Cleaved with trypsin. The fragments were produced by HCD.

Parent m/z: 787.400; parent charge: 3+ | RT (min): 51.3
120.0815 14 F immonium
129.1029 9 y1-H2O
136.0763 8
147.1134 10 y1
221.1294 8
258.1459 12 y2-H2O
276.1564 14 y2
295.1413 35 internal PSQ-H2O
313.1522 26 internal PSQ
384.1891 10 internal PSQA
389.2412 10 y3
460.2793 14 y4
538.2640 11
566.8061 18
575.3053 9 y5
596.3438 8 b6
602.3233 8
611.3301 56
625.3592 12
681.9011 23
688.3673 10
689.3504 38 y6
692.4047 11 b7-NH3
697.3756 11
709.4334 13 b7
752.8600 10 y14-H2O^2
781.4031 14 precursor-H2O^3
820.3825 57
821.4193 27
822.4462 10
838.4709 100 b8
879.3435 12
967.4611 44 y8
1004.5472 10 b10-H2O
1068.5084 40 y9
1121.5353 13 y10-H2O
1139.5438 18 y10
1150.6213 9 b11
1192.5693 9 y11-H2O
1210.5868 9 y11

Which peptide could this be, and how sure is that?
LPIGNTIQ(deam)PSQAATFMNDAIEK
Reliability: fairly confident
Runners-up: LPIGN(deam)TIQPSQAATFMNDAIEK - doubtful
Localization is not certain.

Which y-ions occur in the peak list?
y1, y2, y3, y4, y5, y6, y8, y9, y10 and y11.

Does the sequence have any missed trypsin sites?
No missed cleavages.

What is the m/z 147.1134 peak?
What appears at m/z 147.1134 is y1, namely the last residue (K), charge 1+.

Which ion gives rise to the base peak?
The peak at m/z 838.4709 belongs to b8, i.e. the first 8 residues (LPIGNTIQ), charge 1+.